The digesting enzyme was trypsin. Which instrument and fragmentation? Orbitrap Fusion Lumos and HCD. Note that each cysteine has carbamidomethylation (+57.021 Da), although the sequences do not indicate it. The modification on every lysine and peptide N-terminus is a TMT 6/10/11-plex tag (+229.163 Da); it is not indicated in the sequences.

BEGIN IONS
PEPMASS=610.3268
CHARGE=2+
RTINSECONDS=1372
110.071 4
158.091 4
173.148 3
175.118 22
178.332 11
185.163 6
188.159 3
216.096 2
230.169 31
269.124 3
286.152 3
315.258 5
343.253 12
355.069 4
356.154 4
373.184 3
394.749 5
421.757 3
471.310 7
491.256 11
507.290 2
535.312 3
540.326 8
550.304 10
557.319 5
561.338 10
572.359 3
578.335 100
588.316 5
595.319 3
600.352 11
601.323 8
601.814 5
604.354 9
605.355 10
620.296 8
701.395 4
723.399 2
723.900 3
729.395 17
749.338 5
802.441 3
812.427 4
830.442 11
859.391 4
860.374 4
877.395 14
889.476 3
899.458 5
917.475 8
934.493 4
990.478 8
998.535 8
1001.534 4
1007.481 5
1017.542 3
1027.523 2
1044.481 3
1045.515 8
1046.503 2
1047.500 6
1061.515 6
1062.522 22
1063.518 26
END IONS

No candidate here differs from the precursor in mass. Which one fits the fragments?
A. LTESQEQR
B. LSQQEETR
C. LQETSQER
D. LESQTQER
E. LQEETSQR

E, namely LQEETSQR.

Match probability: 0.99
Annotation:
y1: 175.12
y4: 491.26
y5: 620.30
y6: 749.34
y7: 877.40
b1: 343.25
b2: 471.31
b3: 600.35
b4: 729.40
b5: 830.44
b6: 917.48
y1-17: 158.09
y2-17: 286.15
y3-17: 373.18
y7-18: 859.39
y7-17: 860.37
b5-18: 812.43
b6-18: 899.46
b7-18: 1027.52
a1: 315.26
a3: 572.36
a4: 701.40
a5: 802.44
a6: 889.48
p-18^2: 601.32
p-17^2: 601.81
intact tag: 230.17